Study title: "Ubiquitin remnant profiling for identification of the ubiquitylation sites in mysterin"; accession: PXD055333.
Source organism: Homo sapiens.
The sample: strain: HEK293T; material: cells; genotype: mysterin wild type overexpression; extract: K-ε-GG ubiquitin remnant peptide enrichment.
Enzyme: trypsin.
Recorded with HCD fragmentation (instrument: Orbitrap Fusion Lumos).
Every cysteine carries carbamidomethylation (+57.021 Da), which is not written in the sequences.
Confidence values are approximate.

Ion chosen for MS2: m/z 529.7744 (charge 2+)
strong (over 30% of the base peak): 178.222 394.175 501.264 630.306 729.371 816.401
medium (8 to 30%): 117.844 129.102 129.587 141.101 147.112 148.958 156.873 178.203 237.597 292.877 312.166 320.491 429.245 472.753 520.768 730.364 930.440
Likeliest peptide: K[GG]SVVHCSK (99%)
Modifications: a diglycine remnant of ubiquitin on K1 | Monoisotopic mass: 1057.5339 Da | Mass error: +0.4 ppm | Cleavages seen: 5 of 7 | Neutral mass: 1057.534 Da
Peak assignments: y1-H2O 129.102, y1 147.112, b2-H2O 312.166, y3 394.175, b3 429.245, p-H2O++ 520.768, y5 630.306, y6 729.371, y7 816.401